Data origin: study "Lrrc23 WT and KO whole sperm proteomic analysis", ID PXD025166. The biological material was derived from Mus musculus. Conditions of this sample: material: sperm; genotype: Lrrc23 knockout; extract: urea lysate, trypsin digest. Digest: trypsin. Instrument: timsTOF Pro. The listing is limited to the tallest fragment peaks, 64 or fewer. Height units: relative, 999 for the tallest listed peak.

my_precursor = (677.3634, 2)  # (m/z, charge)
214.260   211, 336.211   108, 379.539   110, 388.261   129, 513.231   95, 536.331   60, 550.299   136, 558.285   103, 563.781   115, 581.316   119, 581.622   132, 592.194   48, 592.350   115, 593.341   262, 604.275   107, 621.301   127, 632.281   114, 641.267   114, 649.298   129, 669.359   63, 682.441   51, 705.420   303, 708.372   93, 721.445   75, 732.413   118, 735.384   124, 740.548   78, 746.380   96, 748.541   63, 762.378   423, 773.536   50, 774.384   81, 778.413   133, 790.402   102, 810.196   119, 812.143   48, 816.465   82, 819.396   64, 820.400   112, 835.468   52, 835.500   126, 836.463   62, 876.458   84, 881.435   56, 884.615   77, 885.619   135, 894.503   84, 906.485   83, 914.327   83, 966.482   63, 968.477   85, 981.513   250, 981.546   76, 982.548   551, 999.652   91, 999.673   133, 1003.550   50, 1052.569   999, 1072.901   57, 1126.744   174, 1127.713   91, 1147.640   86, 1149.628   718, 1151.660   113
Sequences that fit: {"(+57.02)-FPAFELGFLQK": "85%", "anything else": "15%"}
PTMs: carbamidomethylation on the N-terminus
Molecular formula: C67H96N14O16
Calculated mass: 1352.7129 Da
Mass error: -0.5 ppm
Matched intensity: 36%
Backbone bonds with an ion: 7 of 10
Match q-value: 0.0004
From protein: LanC-like protein 2 (Lancl2, Q9JJK2)
Location: 439-449
Observed mass: 1352.712 Da
Order taken from the database: F4-E5, L9-K11
Marked peaks:
214.260   211 unknown, 336.211   108 unknown, 379.539   110 unknown, 388.261   129 y3, 513.231   95 unknown, 536.331   60 unknown, 550.299   136 unknown, 558.285   103 unknown, 563.781   115 unknown, 581.316   119 unknown, 581.622   132 unknown, 592.194   48 unknown, 592.350   115 y5, 593.341   262 unknown, 604.275   107 unknown, 621.301   127 a5, 632.281   114 unknown, 641.267   114 unknown, 649.298   129 b5, 669.359   63 unknown, 682.441   51 unknown, 705.420   303 y6, 708.372   93 unknown, 721.445   75 unknown, 732.413   118 unknown, 735.384   124 unknown, 740.548   78 unknown, 746.380   96 unknown, 748.541   63 unknown, 762.378   423 b6, 773.536   50 unknown, 774.384   81 unknown, 778.413   133 unknown, 790.402   102 unknown, 810.196   119 unknown, 812.143   48 unknown, 816.465   82 y7-18, 819.396   64 b7, 820.400   112 unknown, 835.468   52 unknown, 835.500   126 unknown, 836.463   62 unknown, 876.458   84 unknown, 881.435   56 unknown, 884.615   77 unknown, 885.619   135 unknown, 894.503   84 unknown, 906.485   83 unknown, 914.327   83 unknown, 966.482   63 b8, 968.477   85 unknown, 981.513   250 unknown, 981.546   76 y8, 982.548   551 unknown, 999.652   91 unknown, 999.673   133 unknown, 1003.550   50 unknown, 1052.569   999 y9, 1072.901   57 unknown, 1126.744   174 unknown, 1127.713   91 unknown, 1147.640   86 unknown, 1149.628   718 y10, 1151.660   113 unknown